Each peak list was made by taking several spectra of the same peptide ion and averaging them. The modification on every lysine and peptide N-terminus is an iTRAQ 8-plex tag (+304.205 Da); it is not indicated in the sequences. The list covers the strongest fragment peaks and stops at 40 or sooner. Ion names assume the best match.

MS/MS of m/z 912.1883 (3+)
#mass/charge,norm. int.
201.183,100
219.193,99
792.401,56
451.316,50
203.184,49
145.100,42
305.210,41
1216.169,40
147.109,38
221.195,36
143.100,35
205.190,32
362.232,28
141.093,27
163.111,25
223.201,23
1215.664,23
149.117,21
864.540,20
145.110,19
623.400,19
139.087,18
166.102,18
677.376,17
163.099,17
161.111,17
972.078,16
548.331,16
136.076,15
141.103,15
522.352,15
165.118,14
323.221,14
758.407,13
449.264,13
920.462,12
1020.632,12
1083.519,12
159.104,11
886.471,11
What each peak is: 451.32 [y_1 +K], 522.35 [y_2 +A], 623.40 [y_3 +T], 864.54 [y_5 +QL], 1020.63 [y_7 +GV], 972.08 [y_13++], 362.23 [b_1 +G], 449.26 [b_2 +S], 548.33 [b_3 +V], 677.38 [b_4 +E], 792.40 [b_5 +N[+0.9840]], 920.46 [b_7 +GA], 1083.52 [b_8 +Y], 758.41 [b_9++ +K], 886.47 [b_12++ +AQG], 136.08 [imm(Y)], 305.21 [whole tag]
ID: GSVEN[+0.9840]GAYKAQGVQLTAK [almost certain]
Mods: deamidation on N5
Elemental formula: C99[13C]21H200N31[15N]3O37
Calculated monoisotopic mass: 2733.5429 Da
Intensity explained: 33%
Bond coverage: 14 of 17

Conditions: organism=Escherichia coli. Method used for fragmentation: HCD.